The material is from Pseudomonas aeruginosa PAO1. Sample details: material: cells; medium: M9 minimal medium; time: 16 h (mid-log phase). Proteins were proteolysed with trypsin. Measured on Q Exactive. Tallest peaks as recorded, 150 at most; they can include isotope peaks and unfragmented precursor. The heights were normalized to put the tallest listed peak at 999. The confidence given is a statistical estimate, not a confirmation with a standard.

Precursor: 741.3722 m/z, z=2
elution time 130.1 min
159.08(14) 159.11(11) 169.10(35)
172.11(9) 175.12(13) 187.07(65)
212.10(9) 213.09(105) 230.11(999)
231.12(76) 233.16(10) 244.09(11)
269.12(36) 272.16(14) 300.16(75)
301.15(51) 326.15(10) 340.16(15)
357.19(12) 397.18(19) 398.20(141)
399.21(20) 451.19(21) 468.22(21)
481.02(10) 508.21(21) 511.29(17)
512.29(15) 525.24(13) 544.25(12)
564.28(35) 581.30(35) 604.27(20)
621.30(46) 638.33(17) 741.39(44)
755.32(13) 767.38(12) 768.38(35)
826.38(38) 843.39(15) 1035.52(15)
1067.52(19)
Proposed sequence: GELFGPGNAQLPAPN 99%
PTMs: none; Chemical formula: C66H100N18O21; Calculated mass: 1480.7310 Da; Bond coverage: 8 of 14; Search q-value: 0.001; From protein: 3-hydroxydecanoyl-[acyl-carrier-protein] dehydratase (fabA, O33877); Observed mass: 1480.730 Da; Stretches of unproven order: G1-E2, G5-A9, P14-N15
Matched peaks:
230.11  y2
398.20  y4
213.09  y2-NH3
231.12  y2 isotope
300.16  b3
187.07  b2
301.15  y3
826.38  b9-NH3
269.12  internal PGN
169.10  internal PA
581.30  internal PGNAQL
468.22  internal PGNAQ
399.21  y4 isotope
1067.52  b11-NH3
511.29  y5
1035.52  y11
843.39  b9
340.16  internal PGNA
272.16  a3
159.08  a2
326.15  internal GPGN
212.10  y2-H2O